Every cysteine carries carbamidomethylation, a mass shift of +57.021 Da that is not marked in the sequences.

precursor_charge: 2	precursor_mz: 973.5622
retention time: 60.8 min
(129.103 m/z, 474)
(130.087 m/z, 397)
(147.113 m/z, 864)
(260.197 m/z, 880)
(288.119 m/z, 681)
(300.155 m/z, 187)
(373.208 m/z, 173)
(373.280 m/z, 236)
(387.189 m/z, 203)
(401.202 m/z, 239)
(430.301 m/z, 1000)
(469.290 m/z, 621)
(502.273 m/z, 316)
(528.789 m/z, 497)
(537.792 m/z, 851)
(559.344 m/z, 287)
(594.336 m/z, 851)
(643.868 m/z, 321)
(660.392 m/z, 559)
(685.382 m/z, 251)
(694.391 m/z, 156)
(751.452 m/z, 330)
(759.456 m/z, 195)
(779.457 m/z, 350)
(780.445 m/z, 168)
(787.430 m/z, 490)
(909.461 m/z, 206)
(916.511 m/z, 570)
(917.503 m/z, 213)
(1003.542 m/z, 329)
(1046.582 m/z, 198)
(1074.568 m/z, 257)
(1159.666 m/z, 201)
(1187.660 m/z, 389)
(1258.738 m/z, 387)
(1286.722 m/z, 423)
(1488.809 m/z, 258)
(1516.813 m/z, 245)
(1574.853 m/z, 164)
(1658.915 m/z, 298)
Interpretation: IAQRPNVHSALVTEGLIK (confidence 0.99)
Modifications: none; Precursor mass error: -0.5 ppm; Matched intensity: 91%; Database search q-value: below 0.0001; Order not fixed by the main ion series: I1-R4, P5-V7
Assigned peaks: 430.30 y4, 260.20 y2, 147.11 y1, 537.79 b10(2+), 594.34 b11(2+), 288.12 int. TEG, 469.29 b4, 916.51 b8, 660.39 y6, 528.79 b10-18(2+), 787.43 b15(2+), 129.10 y1-18, 1286.72 b12, 130.09 y1-17, 1187.66 b11, 1258.74 a12, 779.46 b7, 751.45 a7, 1003.54 b9, 643.87 b12(2+), 502.27 b9(2+), 559.34 y5, 1074.57 b10, 685.38 b13-18(2+), 1516.81 b14, 401.20 int. TEGL, 373.28 y3, 387.19 int. VTEG, 1159.67 a11, 1046.58 a10, 759.46 y7, 300.16 int. EGL, 694.39 b13(2+)

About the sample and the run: Species in the dataset: Candida albicans and Proteus mirabilis HI4320. Recorded for this sample: strain: HI4320; medium: KBM cell culture medium; treatment: none (unconditioned medium); time: 5 h. Cleaved with trypsin. MS/MS acquired on Q Exactive HF.